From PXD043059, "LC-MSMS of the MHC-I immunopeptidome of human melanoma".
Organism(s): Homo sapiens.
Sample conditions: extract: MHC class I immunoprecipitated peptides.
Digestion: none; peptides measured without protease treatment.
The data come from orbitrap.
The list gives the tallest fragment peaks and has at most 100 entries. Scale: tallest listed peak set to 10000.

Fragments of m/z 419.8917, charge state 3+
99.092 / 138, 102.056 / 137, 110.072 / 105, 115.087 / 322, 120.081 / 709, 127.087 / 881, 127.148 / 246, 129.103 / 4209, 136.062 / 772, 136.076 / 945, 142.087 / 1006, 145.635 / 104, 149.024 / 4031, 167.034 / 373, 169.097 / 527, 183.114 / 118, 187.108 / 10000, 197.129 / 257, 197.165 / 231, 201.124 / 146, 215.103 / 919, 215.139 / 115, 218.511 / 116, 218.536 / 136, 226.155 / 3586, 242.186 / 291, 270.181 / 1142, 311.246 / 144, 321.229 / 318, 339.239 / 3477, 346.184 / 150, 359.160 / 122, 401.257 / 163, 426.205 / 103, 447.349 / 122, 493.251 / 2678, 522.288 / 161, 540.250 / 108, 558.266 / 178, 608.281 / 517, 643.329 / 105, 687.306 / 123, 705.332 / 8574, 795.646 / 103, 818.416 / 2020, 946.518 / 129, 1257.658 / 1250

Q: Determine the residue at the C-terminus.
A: Phenylalanine, symbol F.

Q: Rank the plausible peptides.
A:
- DVPKIPDGRNF (high)

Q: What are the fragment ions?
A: F immonium = 120.081 | a2 = 187.108 | internal-VP = 197.129 | b2 = 215.103 | internal-PK = 226.155 | internal-KI = 242.186 | internal-PKI = 339.239 | y4 = 493.251 | y9^2+ = 522.288 | internal-PDGRN = 540.250 | y5 = 608.281 | y6 = 705.332 | y7 = 818.416 | y8 = 946.518 | prec = 1257.658